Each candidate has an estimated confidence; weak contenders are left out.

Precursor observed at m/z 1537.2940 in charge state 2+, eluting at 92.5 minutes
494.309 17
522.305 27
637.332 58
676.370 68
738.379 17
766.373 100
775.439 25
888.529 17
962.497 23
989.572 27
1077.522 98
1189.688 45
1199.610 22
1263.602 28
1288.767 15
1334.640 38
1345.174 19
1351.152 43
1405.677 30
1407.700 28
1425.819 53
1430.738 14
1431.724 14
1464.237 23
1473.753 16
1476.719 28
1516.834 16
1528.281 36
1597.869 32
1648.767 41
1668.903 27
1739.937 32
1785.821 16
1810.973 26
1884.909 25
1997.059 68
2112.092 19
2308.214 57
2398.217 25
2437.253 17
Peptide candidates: {"GITLHDEPVDWAAAGDHVSLTLVGMDIIK": 0.99}
Modified residues: none
Mass error: +4.7 ppm
Cleavages seen: 20 of 28
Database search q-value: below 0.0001
Protein match: HBS1-like protein (HBS1L, Q9Y450)
Species: Homo sapiens
Observed mass: 3072.573 Da
Order not fixed by the main ion series: G1-L4, P8-V9, G15-D16, S19-L20, G24-D26
Peak identities:
m/z 676.370: y6
m/z 775.439: y7 +V
m/z 888.529: y8 +L
m/z 989.572: y9 +T
m/z 1189.688: y11 +SL
m/z 1288.767: y12 +V
m/z 1425.819: y13 +H
m/z 1597.869: y15 +GD
m/z 1668.903: y16 +A
m/z 1739.937: y17 +A
m/z 1810.973: y18 +A
m/z 1997.059: y19 +W
m/z 2112.092: y20 +D
m/z 2308.214: y22 +PV
m/z 2437.253: y23 +E
m/z 1345.174: y25²⁺ +HD
m/z 522.305: b5
m/z 637.332: b6 +D
m/z 766.373: b7 +E
m/z 962.497: b9 +PV
m/z 1077.522: b10 +D
m/z 1263.602: b11 +W
m/z 1334.640: b12 +A
m/z 1405.677: b13 +A
m/z 1476.719: b14 +A
m/z 1648.767: b16 +GD
m/z 1785.821: b17 +H
m/z 1884.909: b18 +V
m/z 2398.217: b23
m/z 1199.610: b23²⁺
m/z 1351.152: b26²⁺ +GMD
m/z 1407.700: b27²⁺ +I
m/z 1464.237: b28²⁺ +I
m/z 494.309: a5
m/z 738.379: a7
m/z 1528.281: precursor-H2O²⁺

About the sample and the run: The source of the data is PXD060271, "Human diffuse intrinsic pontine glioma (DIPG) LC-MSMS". Species of origin: Homo sapiens. Peptides were generated by digestion with trypsin. For these measurements the instrument was Q Exactive HF and fragmentation was done by HCD.